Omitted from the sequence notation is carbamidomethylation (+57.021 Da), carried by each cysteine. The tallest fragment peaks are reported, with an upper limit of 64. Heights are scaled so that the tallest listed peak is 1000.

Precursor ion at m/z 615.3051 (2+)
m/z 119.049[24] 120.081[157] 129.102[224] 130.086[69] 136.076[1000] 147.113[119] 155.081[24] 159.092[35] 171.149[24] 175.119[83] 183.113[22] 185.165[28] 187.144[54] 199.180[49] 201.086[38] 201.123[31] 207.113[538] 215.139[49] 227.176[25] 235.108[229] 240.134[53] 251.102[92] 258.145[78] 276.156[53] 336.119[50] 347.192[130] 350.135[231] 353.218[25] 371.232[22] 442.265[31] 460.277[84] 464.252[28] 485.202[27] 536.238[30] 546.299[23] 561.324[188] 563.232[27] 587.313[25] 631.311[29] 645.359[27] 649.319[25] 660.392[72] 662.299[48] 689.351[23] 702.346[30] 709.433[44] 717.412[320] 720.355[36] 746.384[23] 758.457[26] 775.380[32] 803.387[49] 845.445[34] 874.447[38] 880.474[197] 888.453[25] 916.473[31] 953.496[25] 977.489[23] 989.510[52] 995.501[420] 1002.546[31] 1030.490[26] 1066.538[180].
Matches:
1. YADYGVTLAEK, 99%
PTMs: none; Mass error: -1.6 ppm; Intensity explained: 76%; Cleavages seen: 10 of 10; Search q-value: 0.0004; Precursor neutral mass: 1228.596 Da; Residues whose order the peaks leave open: none
Identified fragments: y1-H2O = 129.102; y1-NH3 = 130.086; imm(Y) = 136.076; y1 = 147.113; internal VT-H2O = 183.113; internal TL-CO = 187.144; internal AE = 201.086; internal VT = 201.123; a2 = 207.113; internal TL = 215.139; b2 = 235.108; y2-H2O = 258.145; y2 = 276.156; internal DYG = 336.119; y3 = 347.192; b3 = 350.135; internal GVTL = 371.232; y4-H2O = 442.265; y4 = 460.277; y5 = 561.324; y6 = 660.392; y7 = 717.412; y8 = 880.474; y9-H2O = 977.489; y9 = 995.501; y10 = 1066.538

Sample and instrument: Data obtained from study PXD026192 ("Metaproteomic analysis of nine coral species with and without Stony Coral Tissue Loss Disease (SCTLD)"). Sample conditions: organism: Dichocoenia stokesii; material: coral nubbin (tissue with skeleton). The peptides result from digestion with trypsin. Source instrument: Orbitrap Fusion Lumos.